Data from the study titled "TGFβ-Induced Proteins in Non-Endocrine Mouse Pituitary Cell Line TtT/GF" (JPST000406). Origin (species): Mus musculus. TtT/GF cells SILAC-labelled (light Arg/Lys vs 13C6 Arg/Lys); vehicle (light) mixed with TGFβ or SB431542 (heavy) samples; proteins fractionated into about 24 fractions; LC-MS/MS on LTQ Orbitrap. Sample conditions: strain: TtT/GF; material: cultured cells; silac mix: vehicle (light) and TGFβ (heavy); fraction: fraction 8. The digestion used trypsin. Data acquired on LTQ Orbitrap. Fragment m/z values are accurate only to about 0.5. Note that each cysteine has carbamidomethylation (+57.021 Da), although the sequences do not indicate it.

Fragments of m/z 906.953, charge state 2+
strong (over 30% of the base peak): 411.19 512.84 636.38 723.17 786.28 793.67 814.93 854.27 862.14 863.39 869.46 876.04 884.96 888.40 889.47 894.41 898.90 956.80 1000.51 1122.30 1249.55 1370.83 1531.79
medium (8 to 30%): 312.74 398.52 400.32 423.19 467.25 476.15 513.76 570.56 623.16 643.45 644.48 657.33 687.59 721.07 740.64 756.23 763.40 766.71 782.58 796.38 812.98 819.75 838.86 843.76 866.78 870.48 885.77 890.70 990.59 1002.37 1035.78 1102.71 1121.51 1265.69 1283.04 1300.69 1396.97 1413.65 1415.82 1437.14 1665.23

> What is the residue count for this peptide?
Number of residues: 16.

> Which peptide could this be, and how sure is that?
ALYDTFSAFGNILSCK[+6.0201] [0.98]

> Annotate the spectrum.
mz,ion
400.32,y3
740.64,y6
814.93,y14²⁺
869.46,b8
870.48,b8 13C
898.90,prec-NH3²⁺
1102.71,y10
1249.55,y11
1300.69,b12
1413.65,b13

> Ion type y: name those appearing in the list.
y3, y6, y10, y11 and y14.